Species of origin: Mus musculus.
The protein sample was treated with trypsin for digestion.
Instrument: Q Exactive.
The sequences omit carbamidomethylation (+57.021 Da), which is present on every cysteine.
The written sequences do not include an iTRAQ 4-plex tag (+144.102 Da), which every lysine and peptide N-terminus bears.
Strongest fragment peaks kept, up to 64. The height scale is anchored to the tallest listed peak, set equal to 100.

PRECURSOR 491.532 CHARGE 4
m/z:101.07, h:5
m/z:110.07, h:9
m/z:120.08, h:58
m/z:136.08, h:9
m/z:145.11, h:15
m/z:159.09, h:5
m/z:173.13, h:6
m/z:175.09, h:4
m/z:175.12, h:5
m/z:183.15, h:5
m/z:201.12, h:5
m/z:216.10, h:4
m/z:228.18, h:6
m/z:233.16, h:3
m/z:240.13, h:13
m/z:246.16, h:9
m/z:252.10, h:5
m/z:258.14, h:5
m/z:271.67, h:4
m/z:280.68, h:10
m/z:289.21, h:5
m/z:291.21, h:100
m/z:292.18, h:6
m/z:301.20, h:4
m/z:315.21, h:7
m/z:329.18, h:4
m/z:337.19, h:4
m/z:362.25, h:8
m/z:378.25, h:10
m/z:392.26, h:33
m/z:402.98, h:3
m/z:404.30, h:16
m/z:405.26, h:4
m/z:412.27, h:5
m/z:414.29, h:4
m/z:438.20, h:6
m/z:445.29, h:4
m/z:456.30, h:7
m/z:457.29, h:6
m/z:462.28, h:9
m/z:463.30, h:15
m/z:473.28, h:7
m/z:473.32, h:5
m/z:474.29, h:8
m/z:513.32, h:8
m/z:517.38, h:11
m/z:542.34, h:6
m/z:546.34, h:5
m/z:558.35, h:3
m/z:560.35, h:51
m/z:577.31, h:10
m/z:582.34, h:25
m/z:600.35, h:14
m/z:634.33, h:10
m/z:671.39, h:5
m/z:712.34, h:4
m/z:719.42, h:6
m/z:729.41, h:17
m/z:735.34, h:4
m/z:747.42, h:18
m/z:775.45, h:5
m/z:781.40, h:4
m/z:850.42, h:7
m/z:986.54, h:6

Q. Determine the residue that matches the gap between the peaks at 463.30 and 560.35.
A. It works out to 97.05, which fits proline (P) (residue mass 97.05).

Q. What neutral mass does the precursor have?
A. Neutral mass = 4 × (m/z − 1.00728) = 1962.099 Da.

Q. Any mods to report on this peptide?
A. No, none to report.

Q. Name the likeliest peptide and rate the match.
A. TPIGSFLGSLASQPATK [0.99]

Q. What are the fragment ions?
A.
| m/z | ion |
|---|---|
| 101.07 | immonium Q |
| 120.08 | immonium F |
| 145.11 | cleaved tag |
| 173.13 | int SL-CO |
| 201.12 | int SL |
| 216.10 | int SQ |
| 240.13 | int IGS-H2O |
| 246.16 | b1 |
| 258.14 | int IGS |
| 271.67 | y4-H2O++ |
| 280.68 | y4++ |
| 291.21 | y1 |
| 315.21 | a2 |
| 329.18 | int GSLA |
| 392.26 | y2 |
| 445.29 | y3-H2O |
| 456.30 | b3 |
| 463.30 | y3 |
| 513.32 | b4 |
| 542.34 | y4-H2O |
| 560.35 | y4 |
| 582.34 | b5-H2O |
| 600.35 | b5 |
| 671.39 | y5-NH3 |
| 719.42 | a6 |
| 729.41 | b6-H2O |
| 747.42 | b6 |
| 775.45 | y6 |
| 986.54 | b9-H2O |